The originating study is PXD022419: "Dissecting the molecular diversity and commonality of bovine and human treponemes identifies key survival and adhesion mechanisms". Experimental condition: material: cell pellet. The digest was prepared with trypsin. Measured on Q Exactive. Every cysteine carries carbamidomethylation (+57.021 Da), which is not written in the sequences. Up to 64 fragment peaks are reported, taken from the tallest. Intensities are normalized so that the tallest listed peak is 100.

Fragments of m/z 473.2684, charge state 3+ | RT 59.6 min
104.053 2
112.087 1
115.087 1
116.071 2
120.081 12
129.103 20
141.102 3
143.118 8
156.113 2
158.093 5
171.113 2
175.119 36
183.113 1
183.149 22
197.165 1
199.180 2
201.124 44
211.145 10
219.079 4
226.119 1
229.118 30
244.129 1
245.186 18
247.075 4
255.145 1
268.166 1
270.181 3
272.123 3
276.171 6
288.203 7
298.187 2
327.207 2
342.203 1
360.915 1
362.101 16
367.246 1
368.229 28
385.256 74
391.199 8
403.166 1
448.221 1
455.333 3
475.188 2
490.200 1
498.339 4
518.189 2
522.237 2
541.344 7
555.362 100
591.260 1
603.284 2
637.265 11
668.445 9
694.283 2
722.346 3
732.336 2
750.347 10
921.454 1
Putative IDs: {"FKDMDLIGIPIR": "75%", "FKDMDLIGLPIR": "25%"}
The I/L forms fit the peaks equally well.
Assigned peaks (top candidate): {"immonium M": 104.053, "immonium R-NH3": 112.087, "immonium F": 120.081, "internal IG-CO": 143.118, "y1-NH3": 158.093, "internal IG": 171.113, "y1": 175.119, "internal IP-CO": 183.149, "internal DL-CO": 201.124, "internal IP": 211.145, "internal DM-CO": 219.079, "internal DL": 229.118, "internal KD": 244.129, "internal DM": 247.075, "internal GIP": 268.166, "b2": 276.171, "y2": 288.203, "internal DLI": 342.203, "internal DMD": 362.101, "y3-H2O": 367.246, "y3-NH3": 368.229, "y3": 385.256, "b3": 391.199, "internal DMDL": 475.188, "internal KDMD": 490.200, "y4": 498.339, "b4": 522.237, "y5": 555.362, "b5": 637.265, "y6": 668.445, "b6-H2O": 732.336, "b6": 750.347}